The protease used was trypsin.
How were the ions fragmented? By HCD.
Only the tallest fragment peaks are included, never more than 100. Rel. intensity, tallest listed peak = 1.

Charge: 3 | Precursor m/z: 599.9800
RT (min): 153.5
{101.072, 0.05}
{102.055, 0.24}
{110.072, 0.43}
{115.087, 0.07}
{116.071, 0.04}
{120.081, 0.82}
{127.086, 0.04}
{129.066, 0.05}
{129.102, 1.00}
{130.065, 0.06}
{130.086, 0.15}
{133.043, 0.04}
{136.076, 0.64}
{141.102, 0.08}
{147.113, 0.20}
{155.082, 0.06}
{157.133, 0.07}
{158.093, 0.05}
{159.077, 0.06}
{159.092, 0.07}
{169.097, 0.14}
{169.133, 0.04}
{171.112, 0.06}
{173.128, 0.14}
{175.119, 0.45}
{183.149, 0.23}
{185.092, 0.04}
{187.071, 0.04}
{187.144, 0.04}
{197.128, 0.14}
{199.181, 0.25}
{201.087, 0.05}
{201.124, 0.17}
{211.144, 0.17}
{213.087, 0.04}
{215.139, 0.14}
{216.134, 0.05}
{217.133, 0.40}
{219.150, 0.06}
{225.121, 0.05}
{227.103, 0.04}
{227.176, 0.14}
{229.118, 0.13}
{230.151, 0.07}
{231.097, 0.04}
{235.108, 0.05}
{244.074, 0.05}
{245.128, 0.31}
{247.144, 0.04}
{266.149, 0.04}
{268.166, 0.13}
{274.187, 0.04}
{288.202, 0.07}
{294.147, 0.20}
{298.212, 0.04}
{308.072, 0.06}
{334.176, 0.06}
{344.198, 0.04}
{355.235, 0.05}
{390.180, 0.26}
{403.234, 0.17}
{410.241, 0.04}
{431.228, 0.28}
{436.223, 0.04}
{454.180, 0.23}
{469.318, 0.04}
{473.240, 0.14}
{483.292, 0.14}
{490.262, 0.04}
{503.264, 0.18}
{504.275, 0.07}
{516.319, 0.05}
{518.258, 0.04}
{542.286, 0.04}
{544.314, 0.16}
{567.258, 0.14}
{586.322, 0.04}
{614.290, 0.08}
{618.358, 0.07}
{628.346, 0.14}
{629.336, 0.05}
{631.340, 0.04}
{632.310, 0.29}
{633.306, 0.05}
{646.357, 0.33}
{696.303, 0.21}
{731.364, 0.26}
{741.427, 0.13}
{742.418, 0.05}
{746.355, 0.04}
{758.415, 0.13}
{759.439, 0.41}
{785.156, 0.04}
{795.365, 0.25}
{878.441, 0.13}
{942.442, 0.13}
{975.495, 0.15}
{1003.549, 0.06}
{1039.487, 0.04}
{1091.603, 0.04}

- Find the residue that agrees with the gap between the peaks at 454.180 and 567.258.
  Gap: 113.078 | Match: leucine or isoleucine (L/I) | Residue mass: 113.084

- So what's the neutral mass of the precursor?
  Neutral mass = 3 × (m/z − 1.00728) = 1796.918 Da.

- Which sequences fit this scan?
  1. KSPIGYLPFVEIC(cam)M(ox)K [99%]

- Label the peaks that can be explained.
  129.102 is y1-H2O; 120.081 is Imm-F; 136.076 is Imm-Y; 759.439 is b7; 646.357 is b6; 632.310 is y5-CH4SO; 431.228 is int PIGY; 390.180 is y3-CH4SO; 795.365 is y6; 102.055 is Imm-E; 454.180 is y3; 696.303 is y5; 147.113 is y1; 294.147 is y2; 503.264 is y4-CH4SO; 544.314 is int PIGYL; 975.495 is y8-CH4SO; 130.086 is y1-NH3; 473.240 is int PFVE; 483.292 is b5; 628.346 is b6-H2O; 567.258 is y4; 741.427 is b7-H2O; 942.442 is y7; 268.166 is int PIG; 878.441 is y7-CH4SO; 618.358 is a6; 230.151 is y2-CH4SO; 1003.549 is b9; 334.176 is int IGY; 216.134 is b2; 629.336 is b6-NH3; 742.418 is b7-NH3; 1039.487 is y8; 586.322 is int PFVEI; 746.355 is int PFVEIC(cam); 133.043 is Imm-C(cam); 344.198 is int PFV

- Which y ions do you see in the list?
  y1, y2, y3, y4, y5, y6, y7 and y8.

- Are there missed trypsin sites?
  Yes; the enzyme missed 1, after K1.

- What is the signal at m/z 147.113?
  m/z 147.113 is assigned as y1, that is, the last residue (K), charge 1+.

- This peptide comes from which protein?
  Vacuolar protein sorting-associated protein 16 homolog (VPS16, Q9H269), residues 751 to 765.